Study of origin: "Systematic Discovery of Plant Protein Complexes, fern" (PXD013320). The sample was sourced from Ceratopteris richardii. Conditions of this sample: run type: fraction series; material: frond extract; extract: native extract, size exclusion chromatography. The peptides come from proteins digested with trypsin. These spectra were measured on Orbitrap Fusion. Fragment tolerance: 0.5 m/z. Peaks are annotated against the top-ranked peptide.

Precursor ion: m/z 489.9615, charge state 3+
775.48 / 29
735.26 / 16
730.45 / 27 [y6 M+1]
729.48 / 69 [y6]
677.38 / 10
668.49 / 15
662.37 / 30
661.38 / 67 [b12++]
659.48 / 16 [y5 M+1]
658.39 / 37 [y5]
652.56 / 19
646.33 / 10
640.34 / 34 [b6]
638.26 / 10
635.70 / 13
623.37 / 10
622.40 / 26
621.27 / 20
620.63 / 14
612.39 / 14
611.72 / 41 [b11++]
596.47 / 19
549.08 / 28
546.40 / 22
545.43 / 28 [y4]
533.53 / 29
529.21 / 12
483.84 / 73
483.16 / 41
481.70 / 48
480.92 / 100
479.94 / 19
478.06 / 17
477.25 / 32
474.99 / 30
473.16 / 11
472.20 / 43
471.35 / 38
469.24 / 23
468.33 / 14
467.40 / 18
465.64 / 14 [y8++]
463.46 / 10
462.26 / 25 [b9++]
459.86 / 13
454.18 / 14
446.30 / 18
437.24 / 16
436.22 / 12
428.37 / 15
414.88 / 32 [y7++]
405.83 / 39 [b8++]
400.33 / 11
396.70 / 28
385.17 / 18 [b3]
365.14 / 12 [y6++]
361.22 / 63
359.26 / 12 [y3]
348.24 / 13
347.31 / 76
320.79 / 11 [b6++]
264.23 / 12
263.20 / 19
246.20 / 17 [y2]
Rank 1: RVEPGTVALWLVK, probability 0.99
Chemical formula: C69H114N18O17 | Calculated mass: 1466.8609 Da | Precursor error: +1.2 ppm | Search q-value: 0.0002 | Species: Ceratopteris richardii | Observed mass: 1466.863 Da | Residues the ladder does not order: R1-E3, P4-G5